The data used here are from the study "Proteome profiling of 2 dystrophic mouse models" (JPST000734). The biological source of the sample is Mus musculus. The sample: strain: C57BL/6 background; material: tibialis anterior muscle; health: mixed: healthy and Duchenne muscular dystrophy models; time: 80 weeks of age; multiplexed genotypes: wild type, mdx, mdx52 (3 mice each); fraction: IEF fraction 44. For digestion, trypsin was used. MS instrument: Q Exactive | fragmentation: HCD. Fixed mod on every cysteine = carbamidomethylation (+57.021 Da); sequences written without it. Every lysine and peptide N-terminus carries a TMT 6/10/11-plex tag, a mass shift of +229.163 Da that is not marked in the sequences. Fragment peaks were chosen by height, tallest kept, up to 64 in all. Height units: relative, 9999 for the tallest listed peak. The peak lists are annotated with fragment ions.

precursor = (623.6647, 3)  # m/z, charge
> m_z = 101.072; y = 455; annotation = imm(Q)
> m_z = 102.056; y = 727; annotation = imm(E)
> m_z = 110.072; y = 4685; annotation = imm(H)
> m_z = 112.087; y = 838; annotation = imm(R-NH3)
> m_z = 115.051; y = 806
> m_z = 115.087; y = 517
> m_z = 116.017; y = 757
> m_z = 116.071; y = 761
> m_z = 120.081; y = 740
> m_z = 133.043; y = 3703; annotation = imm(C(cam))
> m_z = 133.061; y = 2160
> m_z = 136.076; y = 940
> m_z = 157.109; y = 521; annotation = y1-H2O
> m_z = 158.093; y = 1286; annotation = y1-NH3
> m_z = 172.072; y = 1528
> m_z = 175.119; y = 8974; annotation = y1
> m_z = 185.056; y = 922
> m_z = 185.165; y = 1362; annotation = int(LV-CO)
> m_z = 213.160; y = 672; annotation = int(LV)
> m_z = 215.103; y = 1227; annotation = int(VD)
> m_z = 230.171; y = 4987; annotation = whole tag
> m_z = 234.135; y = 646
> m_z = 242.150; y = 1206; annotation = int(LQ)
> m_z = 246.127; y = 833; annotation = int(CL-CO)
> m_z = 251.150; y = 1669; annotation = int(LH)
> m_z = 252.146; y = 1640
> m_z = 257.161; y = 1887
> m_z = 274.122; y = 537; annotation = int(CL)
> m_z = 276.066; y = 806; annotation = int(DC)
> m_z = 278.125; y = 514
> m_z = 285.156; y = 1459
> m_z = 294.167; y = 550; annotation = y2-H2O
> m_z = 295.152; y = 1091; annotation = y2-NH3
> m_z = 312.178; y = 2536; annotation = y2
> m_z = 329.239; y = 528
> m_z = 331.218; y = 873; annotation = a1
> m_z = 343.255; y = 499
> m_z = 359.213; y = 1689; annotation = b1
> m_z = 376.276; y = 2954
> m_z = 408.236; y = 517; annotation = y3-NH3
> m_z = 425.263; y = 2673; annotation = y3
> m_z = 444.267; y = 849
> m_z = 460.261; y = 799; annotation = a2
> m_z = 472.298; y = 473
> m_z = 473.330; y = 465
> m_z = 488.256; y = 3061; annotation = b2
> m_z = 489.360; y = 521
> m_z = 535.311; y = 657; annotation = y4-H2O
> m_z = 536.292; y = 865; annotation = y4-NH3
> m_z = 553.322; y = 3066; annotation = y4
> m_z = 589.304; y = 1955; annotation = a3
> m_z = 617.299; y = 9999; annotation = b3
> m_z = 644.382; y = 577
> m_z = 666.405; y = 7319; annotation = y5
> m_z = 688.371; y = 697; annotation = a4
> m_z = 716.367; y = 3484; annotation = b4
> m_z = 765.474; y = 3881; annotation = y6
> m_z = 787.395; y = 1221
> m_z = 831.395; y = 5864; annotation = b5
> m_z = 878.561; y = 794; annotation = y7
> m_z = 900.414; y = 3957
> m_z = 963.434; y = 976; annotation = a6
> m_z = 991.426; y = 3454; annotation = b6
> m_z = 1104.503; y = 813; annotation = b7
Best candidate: EEEVDCLVLQLHR
Confidence: 0.99
Formula: C77[13C]4H134N21[15N]O26S; Calculated mass: 1867.9665 Da; Share of listed intensity explained: 77%; Bonds covered: 12 of 12; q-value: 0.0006; Protein's organism: Mus musculus; Measured neutral mass: 1867.972 Da; Residues whose order the peaks leave open: none